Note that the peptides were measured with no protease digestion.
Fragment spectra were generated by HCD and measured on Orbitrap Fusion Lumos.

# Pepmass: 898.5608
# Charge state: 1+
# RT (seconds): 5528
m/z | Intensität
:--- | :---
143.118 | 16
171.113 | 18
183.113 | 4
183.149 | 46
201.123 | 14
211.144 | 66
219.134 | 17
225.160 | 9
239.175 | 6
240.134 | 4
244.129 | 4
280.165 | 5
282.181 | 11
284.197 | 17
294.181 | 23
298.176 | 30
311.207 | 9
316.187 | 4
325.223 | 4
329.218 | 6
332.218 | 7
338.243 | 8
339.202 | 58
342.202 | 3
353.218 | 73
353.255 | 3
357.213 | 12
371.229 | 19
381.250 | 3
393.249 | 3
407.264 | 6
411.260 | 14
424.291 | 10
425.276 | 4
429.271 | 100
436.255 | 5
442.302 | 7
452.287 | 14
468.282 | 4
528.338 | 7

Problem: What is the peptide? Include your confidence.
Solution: GIISVPLSI [0.99]

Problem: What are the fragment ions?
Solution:
y2+	219.134
y3+	332.218
y4+	429.271
y5+	528.338
b2+	171.113
b3+	284.197
b4+	371.229
y2-H2O+	201.123
y4-H2O+	411.260
b4-H2O+	353.218
b5-H2O+	452.287
a2+	143.118
internal PL-CO	183.149
internal PL	211.144
internal PLS-H2O	280.165
internal PLS	298.176

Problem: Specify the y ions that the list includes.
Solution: y2, y3, y4 and y5.